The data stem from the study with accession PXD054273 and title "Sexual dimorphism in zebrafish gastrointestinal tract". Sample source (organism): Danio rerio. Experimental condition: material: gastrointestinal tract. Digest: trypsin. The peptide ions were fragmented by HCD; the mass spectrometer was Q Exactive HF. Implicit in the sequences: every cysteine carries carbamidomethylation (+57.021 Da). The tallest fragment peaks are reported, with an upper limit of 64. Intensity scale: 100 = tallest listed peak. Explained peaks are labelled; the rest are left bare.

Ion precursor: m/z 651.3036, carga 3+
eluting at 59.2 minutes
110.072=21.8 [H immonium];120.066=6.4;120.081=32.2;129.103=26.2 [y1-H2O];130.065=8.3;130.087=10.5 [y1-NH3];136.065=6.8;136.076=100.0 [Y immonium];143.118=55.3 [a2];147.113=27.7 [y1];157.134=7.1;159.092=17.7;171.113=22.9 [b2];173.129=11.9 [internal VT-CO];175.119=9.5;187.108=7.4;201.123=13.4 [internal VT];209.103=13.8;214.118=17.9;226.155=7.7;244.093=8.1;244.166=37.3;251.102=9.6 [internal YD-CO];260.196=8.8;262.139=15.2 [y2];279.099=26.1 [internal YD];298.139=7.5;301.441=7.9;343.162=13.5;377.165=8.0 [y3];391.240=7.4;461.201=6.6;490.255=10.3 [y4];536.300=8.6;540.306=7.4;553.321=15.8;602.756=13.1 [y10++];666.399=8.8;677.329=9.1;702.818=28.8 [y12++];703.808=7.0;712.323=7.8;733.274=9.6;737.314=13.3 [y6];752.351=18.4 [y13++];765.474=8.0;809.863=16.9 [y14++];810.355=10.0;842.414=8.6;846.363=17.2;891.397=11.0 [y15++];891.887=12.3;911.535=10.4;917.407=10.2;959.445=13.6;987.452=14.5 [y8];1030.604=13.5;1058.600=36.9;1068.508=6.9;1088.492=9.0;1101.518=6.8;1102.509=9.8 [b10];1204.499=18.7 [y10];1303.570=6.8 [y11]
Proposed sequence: GLYDVTVGCHLSCLDDK
Confidence: 99%
Modified residues: only the fixed ones | Precursor mass error: +3.8 ppm | Explained intensity: 52% | Protein match: Tripeptidyl-peptidase 1 (tpp1, F8W2M8) | Species: Danio rerio